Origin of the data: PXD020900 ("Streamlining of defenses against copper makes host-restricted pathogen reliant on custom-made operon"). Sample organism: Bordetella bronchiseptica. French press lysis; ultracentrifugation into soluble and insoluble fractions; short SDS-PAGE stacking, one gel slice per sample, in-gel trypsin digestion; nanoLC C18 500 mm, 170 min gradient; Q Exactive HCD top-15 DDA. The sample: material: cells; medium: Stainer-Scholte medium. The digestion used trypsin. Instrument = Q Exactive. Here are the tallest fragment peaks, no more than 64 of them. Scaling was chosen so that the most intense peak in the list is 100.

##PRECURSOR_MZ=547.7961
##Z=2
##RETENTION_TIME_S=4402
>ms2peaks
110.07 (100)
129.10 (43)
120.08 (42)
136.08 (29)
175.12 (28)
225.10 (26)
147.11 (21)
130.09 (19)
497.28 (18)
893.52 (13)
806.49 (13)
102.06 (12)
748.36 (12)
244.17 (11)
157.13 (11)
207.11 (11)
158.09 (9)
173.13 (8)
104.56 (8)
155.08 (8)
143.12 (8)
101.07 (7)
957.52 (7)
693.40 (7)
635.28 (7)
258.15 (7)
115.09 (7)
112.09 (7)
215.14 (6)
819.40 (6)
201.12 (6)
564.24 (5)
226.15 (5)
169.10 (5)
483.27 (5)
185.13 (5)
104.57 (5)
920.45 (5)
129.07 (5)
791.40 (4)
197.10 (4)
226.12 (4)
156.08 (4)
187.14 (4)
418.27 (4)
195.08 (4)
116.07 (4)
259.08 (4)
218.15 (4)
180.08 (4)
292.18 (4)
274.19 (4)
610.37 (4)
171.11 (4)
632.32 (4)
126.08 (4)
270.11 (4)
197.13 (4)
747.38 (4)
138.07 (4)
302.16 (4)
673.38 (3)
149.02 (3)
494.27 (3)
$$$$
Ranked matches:
#1 HSIM(+15.99)LPGPAR | fairly high, 90%
Modified residues: oxidation on M4
Elemental formula: C47H79N15O13S
Calculated monoisotopic mass: 1093.5702 Da
Error: +6.8 ppm
Intensity explained: 38%
Backbone bonds with an ion: 5 of 9
Source protein: Amidase (L490_1285, A0ABR4R9A5)
Position in protein: 141-150
Organism: Bordetella bronchiseptica
Residues whose order the peaks leave open: I3-M4, P6-A9
Assignments: {"175.12": "y1", "497.28": "y5", "610.37": "y6", "957.52": "y9", "225.10": "b2", "920.45": "b9", "158.09": "y1-NH3", "693.40": "y7-CH4SO", "806.49": "y8-CH4SO", "893.52": "y9-CH4SO", "197.10": "a2", "226.12": "internal GPA", "110.07": "imm(H)", "112.09": "imm(R-NH3)"}